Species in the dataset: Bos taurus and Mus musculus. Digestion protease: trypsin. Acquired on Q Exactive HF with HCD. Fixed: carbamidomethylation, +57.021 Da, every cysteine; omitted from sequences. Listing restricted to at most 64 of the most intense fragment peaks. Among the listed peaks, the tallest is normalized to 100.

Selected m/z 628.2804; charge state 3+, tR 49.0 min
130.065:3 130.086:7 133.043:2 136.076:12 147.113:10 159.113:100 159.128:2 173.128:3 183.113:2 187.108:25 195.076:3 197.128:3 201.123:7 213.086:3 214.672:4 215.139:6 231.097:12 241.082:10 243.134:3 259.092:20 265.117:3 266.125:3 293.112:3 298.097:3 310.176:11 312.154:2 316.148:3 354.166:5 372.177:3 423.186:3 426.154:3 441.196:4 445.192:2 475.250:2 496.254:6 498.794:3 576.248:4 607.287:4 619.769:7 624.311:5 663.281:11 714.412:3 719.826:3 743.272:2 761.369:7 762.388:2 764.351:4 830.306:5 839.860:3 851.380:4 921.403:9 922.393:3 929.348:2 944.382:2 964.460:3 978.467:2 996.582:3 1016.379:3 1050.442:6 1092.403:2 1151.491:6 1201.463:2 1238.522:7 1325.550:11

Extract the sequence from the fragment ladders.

In neutral form, the 3+ precursor at m/z 628.2804 has a mass of 1881.819 Da.

Stepping through the y ions from the C-terminus, beginning from water plus a proton (19.018):
y1 147.113: +128.095 = K
y2 310.176: +163.063 = Y
y3 496.254: +186.078 = W
y4 624.311: +128.057 = Q
y5 761.369: +137.058 = H
y6 921.403: +160.034 = C(+57.02)
y7 1050.442: +129.039 = E
y8 1151.491: +101.049 = T
y9 1238.522: +87.031 = S
y10 1325.550: +87.028 = S
Step from the final y ion to the whole peptide (MH+): 557.28 = a gap that this step does not resolve

Here is the b series, read from the N-terminus and starting from a proton (1.007):
b2 187.108: +186.101 = a gap (could be S + V, in either order)
b3 316.148: +129.040 = E
b4 445.192: +129.044 = E

Between the cleavages of b 445.192 and y 1325.550, by the precursor mass: 113.09 = L/I

The steps fix [186.101]EELSSTECHQWYK, where a mass stands for residues that they leave open. Leu and Ile weigh the same, so both are written L.

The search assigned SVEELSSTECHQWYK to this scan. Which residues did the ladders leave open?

186.101: SV, 186.100 by calculation
The whole peptide comes to 1881.820 Da, against 1881.819 measured.

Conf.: 99%
Assignments: y1 +K 147.113, y2 +Y 310.176, y3 +W 496.254, y4 +Q 624.311, y5 +H 761.369, y6 +C 921.403, y7 +E 1050.442, y8 +T 1151.491, y8++ 576.248, y9 +S 1238.522, y9++ 619.769, y10 +S 1325.550, y10++ 663.281, y11++ +L 719.826, b2 +SV 187.108, b3 +E 316.148, b4 +E 445.192, y1-NH3 130.086, y4-NH3 607.287, y13-H2O++ 839.860, a2 159.113, int LS-CO 173.128, int LS-H2O 183.113, int LS 201.123, int TE-H2O 213.086, int EL-CO 215.139, int TE 231.097, int EE-H2O 241.082, int EL 243.134, int EE 259.092, int HQ 266.125, int CH 298.097, int EEL-H2O 354.166, int EEL 372.177, int CHQ 426.154, imm(C(cam)) 133.043, imm(Y) 136.076